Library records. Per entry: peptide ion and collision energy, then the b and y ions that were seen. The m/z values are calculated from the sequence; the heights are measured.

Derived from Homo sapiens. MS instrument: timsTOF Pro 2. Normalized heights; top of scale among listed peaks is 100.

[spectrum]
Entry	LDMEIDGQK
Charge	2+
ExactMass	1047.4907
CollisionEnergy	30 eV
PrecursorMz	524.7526
peak_mz | RA | ion
---: | ---: | ---:
229.118 | 38 | b2
360.159 | 60 | b3
447.220 | 67 | y4
560.304 | 32 | y5
689.346 | 83 | y6
820.387 | 46 | y7
902.392 | 27 | b8
935.414 | 100 | y8

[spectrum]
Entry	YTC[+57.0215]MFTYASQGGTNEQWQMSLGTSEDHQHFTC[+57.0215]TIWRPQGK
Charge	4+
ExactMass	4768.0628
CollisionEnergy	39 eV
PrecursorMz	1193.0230
peak_mz | RA | ion
---: | ---: | ---:
556.189 | 100 | b4
804.305 | 70 | b6
955.958 | 94 | y15^2+
1038.406 | 99 | b8
1125.438 | 85 | b9
1199.572 | 83 | y20^2+
1594.227 | 37 | y26^2+

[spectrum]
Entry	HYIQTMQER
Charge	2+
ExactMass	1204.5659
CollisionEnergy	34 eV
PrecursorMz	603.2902
peak_mz | RA | ion
---: | ---: | ---:
414.214 | 100 | b3
432.220 | 43 | y3
664.308 | 77 | y5
792.367 | 55 | y6
905.451 | 92 | y7
1068.514 | 79 | y8

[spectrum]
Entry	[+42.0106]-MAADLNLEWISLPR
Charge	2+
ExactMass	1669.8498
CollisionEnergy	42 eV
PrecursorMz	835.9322
peak_mz | RA | ion
---: | ---: | ---:
431.159 | 28 | b4
544.244 | 100 | b5
658.286 | 29 | b6
771.371 | 59 | b7
771.451 | 68 | y6
900.413 | 44 | b8
900.494 | 35 | y7
1127.621 | 28 | y9

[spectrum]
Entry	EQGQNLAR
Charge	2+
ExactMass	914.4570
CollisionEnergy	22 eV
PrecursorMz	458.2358
peak_mz | RA | ion
---: | ---: | ---:
246.156 | 100 | y2
359.240 | 81 | y3
473.283 | 69 | y4
601.342 | 54 | y5
658.363 | 63 | y6
670.315 | 85 | b6

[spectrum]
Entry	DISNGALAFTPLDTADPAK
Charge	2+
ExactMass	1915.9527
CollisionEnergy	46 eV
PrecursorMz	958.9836
peak_mz | RA | ion
---: | ---: | ---:
487.215 | 92 | b5
558.252 | 48 | b6
671.336 | 100 | b7
717.341 | 47 | y7
742.373 | 76 | b8
889.441 | 52 | b9
927.478 | 78 | y9
1028.526 | 41 | y10
1175.594 | 65 | y11

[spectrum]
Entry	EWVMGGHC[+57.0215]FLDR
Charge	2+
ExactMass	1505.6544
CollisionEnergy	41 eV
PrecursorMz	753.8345
peak_mz | RA | ion
---: | ---: | ---:
290.146 | 52 | y2
316.129 | 15 | b2
415.198 | 50 | b3
550.298 | 100 | y4
710.329 | 39 | y5
847.388 | 35 | y6
961.431 | 34 | y8
1092.471 | 39 | y9
1191.540 | 47 | y10

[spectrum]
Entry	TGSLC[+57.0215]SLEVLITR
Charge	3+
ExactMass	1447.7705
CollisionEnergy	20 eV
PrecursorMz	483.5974
peak_mz | RA | ion
---: | ---: | ---:
251.671 | 49 | y4^2+
276.167 | 34 | y2
389.251 | 76 | y3
465.785 | 40 | y8^2+
502.335 | 100 | y4
947.450 | 38 | b9
1060.534 | 10 | b10

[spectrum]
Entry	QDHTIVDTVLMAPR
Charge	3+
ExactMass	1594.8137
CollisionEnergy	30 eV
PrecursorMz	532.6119
peak_mz | RA | ion
---: | ---: | ---:
272.172 | 33 | y2
343.209 | 35 | y3
381.152 | 29 | b3
455.717 | 25 | b8^2+
474.249 | 100 | y4
482.199 | 54 | b4
587.333 | 96 | y5
595.283 | 44 | b5
686.402 | 9 | y6
694.352 | 53 | b6
787.449 | 26 | y7
809.379 | 7 | b7
902.476 | 30 | y8
910.427 | 28 | b8
1009.495 | 28 | b9

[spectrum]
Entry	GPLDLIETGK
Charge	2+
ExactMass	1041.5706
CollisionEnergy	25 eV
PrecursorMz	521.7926
peak_mz | RA | ion
---: | ---: | ---:
268.166 | 29 | b3
305.182 | 16 | y3
496.277 | 17 | b5
547.309 | 14 | y5
738.403 | 10 | b7
775.420 | 100 | y7
896.472 | 13 | b9

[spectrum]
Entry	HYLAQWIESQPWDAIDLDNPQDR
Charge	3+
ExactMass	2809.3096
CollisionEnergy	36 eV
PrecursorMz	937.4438
peak_mz | RA | ion
---: | ---: | ---:
515.257 | 37 | y4
521.261 | 47 | b8^2+
613.309 | 36 | b5
744.327 | 58 | y6
770.373 | 94 | b12^2+
777.863 | 55 | y13^2+
799.389 | 48 | b6
827.886 | 100 | b13^2+
857.411 | 12 | y7
863.405 | 61 | b14^2+
912.473 | 60 | b7
972.438 | 42 | y8
1085.522 | 43 | y9
1091.516 | 42 | b18^2+
1128.547 | 57 | b9
1156.559 | 37 | y10
1256.606 | 31 | b10
1271.586 | 53 | y11
1554.718 | 46 | y13